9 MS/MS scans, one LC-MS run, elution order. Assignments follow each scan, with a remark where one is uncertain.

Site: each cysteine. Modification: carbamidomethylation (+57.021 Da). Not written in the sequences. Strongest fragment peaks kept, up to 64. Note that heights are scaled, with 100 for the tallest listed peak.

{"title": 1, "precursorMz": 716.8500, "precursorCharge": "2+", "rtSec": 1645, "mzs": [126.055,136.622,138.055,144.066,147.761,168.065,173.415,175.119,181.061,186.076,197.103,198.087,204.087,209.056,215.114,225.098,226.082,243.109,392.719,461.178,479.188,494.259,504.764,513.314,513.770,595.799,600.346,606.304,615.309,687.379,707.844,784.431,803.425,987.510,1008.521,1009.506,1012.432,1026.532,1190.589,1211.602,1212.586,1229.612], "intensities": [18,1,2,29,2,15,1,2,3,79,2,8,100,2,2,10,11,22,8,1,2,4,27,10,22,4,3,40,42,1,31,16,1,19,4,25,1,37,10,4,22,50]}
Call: QNPS[+203.0794]S[+203.0794]PLQR
Estimated confidence: low, 40%
Neutral mass: 1431.685 Da
Peak identities:
  175.119 y1
  513.314 y4
  803.425 y5
  1190.589 y7
  595.799 y7 2+
  243.109 b2
  225.098 b2-H2O
  226.082 b2-NH3
  215.114 a2
  707.844 precursor-H2O 2+

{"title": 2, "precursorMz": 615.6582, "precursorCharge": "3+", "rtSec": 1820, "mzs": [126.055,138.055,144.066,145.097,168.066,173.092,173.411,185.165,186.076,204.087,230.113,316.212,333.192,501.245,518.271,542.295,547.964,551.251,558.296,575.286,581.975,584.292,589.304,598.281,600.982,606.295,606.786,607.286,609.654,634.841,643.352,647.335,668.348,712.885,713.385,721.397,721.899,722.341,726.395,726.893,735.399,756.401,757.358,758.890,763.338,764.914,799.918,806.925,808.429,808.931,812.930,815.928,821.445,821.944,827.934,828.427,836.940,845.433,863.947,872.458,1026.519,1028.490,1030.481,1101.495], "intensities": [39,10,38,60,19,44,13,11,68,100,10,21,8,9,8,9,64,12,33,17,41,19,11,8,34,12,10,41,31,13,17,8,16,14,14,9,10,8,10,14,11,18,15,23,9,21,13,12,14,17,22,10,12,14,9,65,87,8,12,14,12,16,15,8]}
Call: TAGSSGVTAGRPRPT[+203.0794]AR
Estimated confidence: very low, 35%
Neutral mass: 1843.953 Da
Peak identities:
  647.335 y4
  643.352 y10 2+
  721.397 y12 2+
  764.914 y13 2+
  808.429 y14 2+
  836.940 y15 2+
  558.296 y15 3+
  872.458 y16 2+
  581.975 y16 3+
  173.092 b2
  230.113 b3
  634.841 y10-NH3 2+
  712.885 y12-NH3 2+
  756.401 y13-NH3 2+
  799.918 y14-NH3 2+
  827.934 y15-H2O 2+
  828.427 y15-NH3 2+
  863.947 y16-NH3 2+
  145.097 a2
  609.654 precursor-H2O 3+
  713.385 y12-NH3 2+ M+1
  721.899 y12 2+ M+1
  808.931 y14 2+ M+1

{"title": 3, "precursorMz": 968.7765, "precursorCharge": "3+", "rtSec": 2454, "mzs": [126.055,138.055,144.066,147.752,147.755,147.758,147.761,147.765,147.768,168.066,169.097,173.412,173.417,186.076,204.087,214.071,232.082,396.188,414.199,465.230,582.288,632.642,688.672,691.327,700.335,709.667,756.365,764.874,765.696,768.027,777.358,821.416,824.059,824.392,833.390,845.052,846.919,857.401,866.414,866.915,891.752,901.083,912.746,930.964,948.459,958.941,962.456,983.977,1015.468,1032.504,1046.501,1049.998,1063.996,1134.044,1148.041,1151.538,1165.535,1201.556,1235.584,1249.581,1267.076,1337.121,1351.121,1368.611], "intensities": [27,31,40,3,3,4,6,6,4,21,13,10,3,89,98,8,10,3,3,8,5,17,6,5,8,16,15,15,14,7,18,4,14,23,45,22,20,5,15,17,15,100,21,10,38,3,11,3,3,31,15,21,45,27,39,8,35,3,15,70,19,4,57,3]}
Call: TN[+0.9840]ELPSDSSSSSDLINTSIASSTM[+15.9949]DVTK
Estimated confidence: very low, 30%
Other candidates: TNELPSDSSSSSDLIN[+0.9840]TSIASSTM[+15.9949]DVTK, very low, 20%
Neutral mass: 2903.308 Da
Peak identities, taking the likeliest candidate: none

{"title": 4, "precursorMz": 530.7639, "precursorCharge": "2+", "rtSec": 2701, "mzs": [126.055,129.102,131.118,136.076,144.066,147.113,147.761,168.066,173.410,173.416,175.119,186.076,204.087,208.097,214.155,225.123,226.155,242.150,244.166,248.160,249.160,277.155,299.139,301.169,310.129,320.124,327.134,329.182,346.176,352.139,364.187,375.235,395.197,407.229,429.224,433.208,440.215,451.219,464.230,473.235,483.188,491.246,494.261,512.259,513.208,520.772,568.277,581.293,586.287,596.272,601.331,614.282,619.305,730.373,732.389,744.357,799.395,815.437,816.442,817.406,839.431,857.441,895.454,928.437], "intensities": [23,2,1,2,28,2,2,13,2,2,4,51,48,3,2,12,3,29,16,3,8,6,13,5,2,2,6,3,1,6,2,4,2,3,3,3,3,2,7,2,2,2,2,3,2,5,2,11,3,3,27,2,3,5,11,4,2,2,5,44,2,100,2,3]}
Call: no peptide assigned
Neutral mass: 1059.513 Da

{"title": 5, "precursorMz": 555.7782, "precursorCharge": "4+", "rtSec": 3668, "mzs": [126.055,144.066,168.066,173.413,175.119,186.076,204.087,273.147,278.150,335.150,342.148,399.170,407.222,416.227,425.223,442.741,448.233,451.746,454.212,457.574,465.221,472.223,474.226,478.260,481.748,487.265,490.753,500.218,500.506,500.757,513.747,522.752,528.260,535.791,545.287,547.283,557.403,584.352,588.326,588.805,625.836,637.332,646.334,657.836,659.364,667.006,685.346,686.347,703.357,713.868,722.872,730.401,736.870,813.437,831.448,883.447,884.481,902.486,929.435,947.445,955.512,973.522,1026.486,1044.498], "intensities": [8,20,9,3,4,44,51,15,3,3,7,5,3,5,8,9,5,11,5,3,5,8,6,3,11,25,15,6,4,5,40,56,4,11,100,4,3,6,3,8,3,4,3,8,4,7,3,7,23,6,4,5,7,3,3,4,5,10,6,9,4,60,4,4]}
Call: no peptide assigned
Neutral mass: 2219.084 Da

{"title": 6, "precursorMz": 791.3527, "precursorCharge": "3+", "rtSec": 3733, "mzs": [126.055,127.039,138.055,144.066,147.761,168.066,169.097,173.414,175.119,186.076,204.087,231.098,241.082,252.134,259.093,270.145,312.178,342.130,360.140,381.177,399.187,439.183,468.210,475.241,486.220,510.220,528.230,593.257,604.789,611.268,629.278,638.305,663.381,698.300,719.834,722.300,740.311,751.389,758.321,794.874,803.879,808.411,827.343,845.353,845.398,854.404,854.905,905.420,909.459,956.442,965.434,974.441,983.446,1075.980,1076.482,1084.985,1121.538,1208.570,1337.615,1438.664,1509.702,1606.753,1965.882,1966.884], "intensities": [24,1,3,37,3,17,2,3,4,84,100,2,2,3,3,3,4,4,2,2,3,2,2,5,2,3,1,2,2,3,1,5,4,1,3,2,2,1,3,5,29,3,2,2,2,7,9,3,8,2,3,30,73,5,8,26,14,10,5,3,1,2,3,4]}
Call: no peptide assigned
Neutral mass: 2371.036 Da

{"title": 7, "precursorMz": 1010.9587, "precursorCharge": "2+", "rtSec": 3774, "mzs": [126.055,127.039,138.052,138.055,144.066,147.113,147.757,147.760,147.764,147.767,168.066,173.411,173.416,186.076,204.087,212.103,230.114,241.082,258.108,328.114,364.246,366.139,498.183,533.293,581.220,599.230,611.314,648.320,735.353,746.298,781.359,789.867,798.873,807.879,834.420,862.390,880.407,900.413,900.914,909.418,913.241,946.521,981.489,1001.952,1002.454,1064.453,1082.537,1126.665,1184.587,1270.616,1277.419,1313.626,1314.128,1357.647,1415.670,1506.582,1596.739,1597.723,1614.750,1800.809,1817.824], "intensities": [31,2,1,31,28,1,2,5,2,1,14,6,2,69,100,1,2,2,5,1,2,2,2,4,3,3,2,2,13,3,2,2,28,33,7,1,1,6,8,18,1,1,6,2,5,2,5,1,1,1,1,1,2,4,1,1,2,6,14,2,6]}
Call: QESS[+203.0794]T[+203.0794]TFVSDGSLEK
Estimated confidence: very low, 35%
Neutral mass: 2019.903 Da
Peak identities:
  147.113 y1
  533.293 y5
  648.320 y6
  735.353 y7
  834.420 y8
  981.489 y9
  1082.537 y10
  258.108 b2
  241.082 b2-NH3
  328.114 b3-NH3
  230.114 a2
  1001.952 precursor-H2O 2+

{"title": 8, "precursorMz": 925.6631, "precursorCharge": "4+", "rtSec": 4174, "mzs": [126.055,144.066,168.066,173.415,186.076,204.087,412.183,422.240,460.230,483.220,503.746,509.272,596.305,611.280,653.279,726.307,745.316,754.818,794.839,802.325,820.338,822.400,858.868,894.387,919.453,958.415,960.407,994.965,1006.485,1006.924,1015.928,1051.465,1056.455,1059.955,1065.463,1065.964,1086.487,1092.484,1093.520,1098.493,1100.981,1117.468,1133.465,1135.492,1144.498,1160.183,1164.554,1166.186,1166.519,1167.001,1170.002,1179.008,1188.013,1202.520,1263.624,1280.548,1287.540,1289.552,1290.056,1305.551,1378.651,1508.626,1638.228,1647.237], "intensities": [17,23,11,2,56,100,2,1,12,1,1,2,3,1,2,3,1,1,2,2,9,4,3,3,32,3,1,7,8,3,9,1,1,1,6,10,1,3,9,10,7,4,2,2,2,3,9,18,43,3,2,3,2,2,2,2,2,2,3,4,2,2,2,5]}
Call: unassigned
Neutral mass: 3698.623 Da

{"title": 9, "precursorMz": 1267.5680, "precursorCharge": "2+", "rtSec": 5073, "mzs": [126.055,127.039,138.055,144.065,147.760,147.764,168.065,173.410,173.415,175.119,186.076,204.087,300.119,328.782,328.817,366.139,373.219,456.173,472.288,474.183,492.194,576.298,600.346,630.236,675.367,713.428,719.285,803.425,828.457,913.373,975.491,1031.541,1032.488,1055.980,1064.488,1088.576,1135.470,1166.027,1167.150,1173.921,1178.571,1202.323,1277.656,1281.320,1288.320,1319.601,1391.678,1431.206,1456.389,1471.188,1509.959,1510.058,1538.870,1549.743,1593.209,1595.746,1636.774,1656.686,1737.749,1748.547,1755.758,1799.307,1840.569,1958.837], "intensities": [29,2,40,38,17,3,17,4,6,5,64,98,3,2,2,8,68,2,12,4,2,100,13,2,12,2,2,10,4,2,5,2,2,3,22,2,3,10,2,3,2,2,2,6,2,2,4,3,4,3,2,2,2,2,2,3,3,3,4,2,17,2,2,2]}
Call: DTTSSS[+203.0794]S[+203.0794]ADSTIM[+15.9949]DIQVPTR
Estimated confidence: low, 40%
Other candidates: DTTSSSSADS[+203.0794]T[+203.0794]IM[+15.9949]DIQVPTR, very low, 20%; DTTS[+203.0794]S[+203.0794]SSADSTIM[+15.9949]DIQVPTR, very low, 15%
Too few site-determining ions to place the modification firmly.
Neutral mass: 2533.121 Da
Peak identities, taking the likeliest candidate:
  175.119 y1
  373.219 y3
  472.288 y4
  600.346 y5
  713.428 y6
  828.457 y7
  975.491 y8
  1088.576 y9
  1391.678 y12
  492.194 b5
  300.119 b3-H2O
  474.183 b5-H2O

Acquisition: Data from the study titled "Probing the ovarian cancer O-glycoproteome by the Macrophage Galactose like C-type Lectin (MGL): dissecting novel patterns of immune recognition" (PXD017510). Species sampled: Homo sapiens. The study probes the ovarian cancer O-glycoproteome for Tn-carrying glycopeptides that bind the dendritic cell lectin MGL, using lectin weak affinity chromatography with MGL or VVA on glycoengineered ovarian cancer cells (COSMC knockout SimpleCells) and tumor tissues. These runs are VVA-enriched glycopeptides from total cell lysate or secretome of two ovarian cancer cell lines. Cell lysate or neuraminidase-treated conditioned medium digested with trypsin, C18 cleanup, neuraminidase, VVA lectin weak affinity chromatography enrichment of Tn glycopeptides, StageTip desalting; nanoLC Orbitrap Fusion with top-5 HCD and ETD fragmentation. Sample details: strain: SKOV-3; material: total cell lysate; genotype: COSMC knockout (SimpleCell); medium: McCoy's 5a with 10% fetal calf serum; health: ovarian cancer; extract: VVA lectin weak affinity chromatography Tn-glycopeptide enrichment. Proteins were proteolysed with trypsin. Instrument = Orbitrap Fusion; fragmentation = HCD.